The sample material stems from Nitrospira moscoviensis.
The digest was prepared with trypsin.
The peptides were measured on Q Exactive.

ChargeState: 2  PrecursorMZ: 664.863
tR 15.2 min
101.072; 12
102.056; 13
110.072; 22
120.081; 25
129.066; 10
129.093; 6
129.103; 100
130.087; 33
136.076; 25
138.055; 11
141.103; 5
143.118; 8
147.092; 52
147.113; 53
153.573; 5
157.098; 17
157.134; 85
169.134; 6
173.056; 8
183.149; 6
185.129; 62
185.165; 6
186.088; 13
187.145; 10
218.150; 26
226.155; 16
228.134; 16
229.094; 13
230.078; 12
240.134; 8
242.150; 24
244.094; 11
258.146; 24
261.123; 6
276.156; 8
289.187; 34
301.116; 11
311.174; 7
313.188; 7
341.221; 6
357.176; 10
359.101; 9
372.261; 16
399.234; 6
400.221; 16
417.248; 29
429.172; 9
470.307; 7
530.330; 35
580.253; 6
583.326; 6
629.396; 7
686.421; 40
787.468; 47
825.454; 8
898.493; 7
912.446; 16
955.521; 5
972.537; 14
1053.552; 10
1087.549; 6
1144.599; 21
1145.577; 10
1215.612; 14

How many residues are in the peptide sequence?
Number of residues: 14.

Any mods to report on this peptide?
No modifications to list.

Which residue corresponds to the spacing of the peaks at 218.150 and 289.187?
The spacing of 71.037 matches alanine (A), whose residue mass is 71.037.

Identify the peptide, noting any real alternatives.
IAGDGQTGVLQAAK
Match probability: 0.99

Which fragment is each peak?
[(101.072, "imm(Q)"), (129.066, "AG internal"), (129.103, "y1-H2O"), (130.087, "y1-NH3"), (147.113, "y1"), (157.098, "GV internal"), (157.134, "a2"), (173.056, "GD internal"), (185.129, "b2"), (186.088, "GQ internal"), (218.150, "y2"), (230.078, "GDG internal"), (240.134, "TGV-H2O internal"), (242.150, "b3"), (244.094, "AGD internal"), (258.146, "TGV internal"), (289.187, "y3"), (301.116, "DGQ internal"), (313.188, "LQA internal"), (341.221, "VLQ internal"), (357.176, "b4"), (399.234, "y4-H2O"), (400.221, "y4-NH3"), (417.248, "y4"), (530.330, "y5"), (629.396, "y6"), (686.421, "y7"), (787.468, "y8"), (898.493, "y9-NH3"), (955.521, "y10-NH3"), (1144.599, "y12")]

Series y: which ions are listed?
y1, y2, y3, y4, y5, y6, y7, y8 and y12.